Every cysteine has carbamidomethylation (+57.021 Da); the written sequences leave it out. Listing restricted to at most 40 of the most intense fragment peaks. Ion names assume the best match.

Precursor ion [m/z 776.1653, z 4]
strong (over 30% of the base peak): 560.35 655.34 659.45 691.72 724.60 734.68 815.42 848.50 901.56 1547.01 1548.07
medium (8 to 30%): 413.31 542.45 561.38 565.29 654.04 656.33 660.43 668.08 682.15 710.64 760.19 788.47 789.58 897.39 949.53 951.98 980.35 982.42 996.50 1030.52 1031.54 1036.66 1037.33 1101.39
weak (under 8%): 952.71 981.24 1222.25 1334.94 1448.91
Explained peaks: 560.35 y5, 659.45 y6 +V, 788.47 y7 +E, 901.56 y8 +I, 1030.52 y9 +E, 565.29 b5, 1334.94 b12, 668.08 b12²⁺, 724.60 b13²⁺ +I, 1547.01 b14 +V, 951.98 b17²⁺ +PEE, 980.35 b18²⁺ +G, 1036.66 b19²⁺ +I, 1101.39 b20²⁺ +E, 1222.25 b22²⁺ +IE, 561.38 y5+i, 660.43 y6+i, 789.58 y7+i, 1031.54 y9+i, 1548.07 b14+i
Proposed peptide: (+26)-LVLNVGYSHPVEIVPEEGIEIEVPSQTK (30%)
Observed mass: 3100.632 Da

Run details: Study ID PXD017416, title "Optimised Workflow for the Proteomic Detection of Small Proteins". The sample originates from Bacillus subtilis subsp. subtilis str. 168. Sample details: strain: 168 trp+; material: cells (intracellular proteins); extract: Lys-C digest; method: LTQ Orbitrap Elite, CID. Which fragmentation method? CID. Fragments were measured at unit resolution, so match them within 0.5 m/z.